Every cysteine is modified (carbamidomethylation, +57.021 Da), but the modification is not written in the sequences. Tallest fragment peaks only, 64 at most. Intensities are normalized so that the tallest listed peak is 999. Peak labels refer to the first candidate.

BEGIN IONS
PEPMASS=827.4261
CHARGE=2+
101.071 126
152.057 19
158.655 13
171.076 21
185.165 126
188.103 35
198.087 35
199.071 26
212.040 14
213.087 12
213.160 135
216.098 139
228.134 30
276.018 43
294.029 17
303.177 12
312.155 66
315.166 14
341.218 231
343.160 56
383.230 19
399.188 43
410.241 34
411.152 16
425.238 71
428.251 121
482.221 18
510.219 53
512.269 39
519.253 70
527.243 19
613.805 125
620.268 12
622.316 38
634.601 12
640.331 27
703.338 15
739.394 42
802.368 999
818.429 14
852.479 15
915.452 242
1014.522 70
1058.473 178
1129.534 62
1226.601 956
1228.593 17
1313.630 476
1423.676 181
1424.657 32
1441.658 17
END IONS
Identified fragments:
- 101.071: imm(Q)
- 185.165: a2
- 188.103: int(QS-CO)
- 198.087: int(QS-H2O)
- 213.087: int(PD)
- 213.160: b2
- 216.098: int(QS)
- 228.134: int(VQ)
- 303.177: y3
- 312.155: int(PDV)
- 315.166: int(VQS)
- 341.218: b3
- 399.188: int(SPDV)
- 410.241: b4-H2O
- 425.238: int(PDVI)
- 428.251: b4
- 519.253: y5
- 613.805: y12^2
- 622.316: b6-H2O
- 640.331: b6
- 739.394: b7
- 802.368: y8
- 852.479: b8
- 915.452: y9
- 1014.522: y10
- 1226.601: y12
- 1313.630: y13
- 1423.676: y14-H2O
- 1424.657: y14-NH3
Sequence: IVQSPDVIPADSEAGR (prob. 99%)
Theoretical neutral mass: 1652.8370 Da; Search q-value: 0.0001; From protein: Protein YdgH (ydgH, P76177); Species: Escherichia coli; Precursor neutral mass: 1652.838 Da

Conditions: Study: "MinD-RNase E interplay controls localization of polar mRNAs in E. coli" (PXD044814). The origin of the sample is Escherichia coli. Experimental condition: strain: chi1488 (minicell-producing); material: minicells (cell poles); extract: anti-GFP pull-down of MS2-GFP-bound RNA, on-bead tryptic digest. Digestion was done with trypsin. Analysis was carried out on Q Exactive Plus. These are deconvoluted peaks, so an ion of higher charge, the precursor included, can appear at its 1+ m/z.